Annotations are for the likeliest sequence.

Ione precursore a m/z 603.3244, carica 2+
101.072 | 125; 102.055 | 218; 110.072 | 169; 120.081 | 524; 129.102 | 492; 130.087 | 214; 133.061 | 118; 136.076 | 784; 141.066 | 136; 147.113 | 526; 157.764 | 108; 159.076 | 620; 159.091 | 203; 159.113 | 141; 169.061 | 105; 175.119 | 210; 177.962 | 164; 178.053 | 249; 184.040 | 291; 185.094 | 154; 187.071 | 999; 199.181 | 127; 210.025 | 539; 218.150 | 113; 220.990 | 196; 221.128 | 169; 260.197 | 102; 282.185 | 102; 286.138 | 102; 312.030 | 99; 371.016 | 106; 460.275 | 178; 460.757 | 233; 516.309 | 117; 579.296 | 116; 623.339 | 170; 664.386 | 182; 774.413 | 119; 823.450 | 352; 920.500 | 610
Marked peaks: 102.055 [imm(E)]; 129.102 [y1-H2O]; 130.087 [y1-NH3]; 136.076 [imm(Y)]; 147.113 [y1]; 159.076 [a2]; 169.061 [b2-H2O]; 185.094 [PS internal]; 187.071 [b2]; 260.197 [y2]; 286.138 [b3]; 460.275 [y4]; 460.757 [y8(2+)]; 623.339 [y5]; 823.450 [y7]; 920.500 [y8]
Best candidate: DAVPSIYEALK [99%]
PTMs: none | Matched intensity: 57% | Backbone bonds with an ion: 7 of 10 | Residues the ladder does not order: D1-A2, S5-I6, E8-A9

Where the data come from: The peptides come from proteins digested with trypsin. Spectra were acquired on Orbitrap Fusion. Fragments with a clear isotope pattern were recalculated as singly charged ions.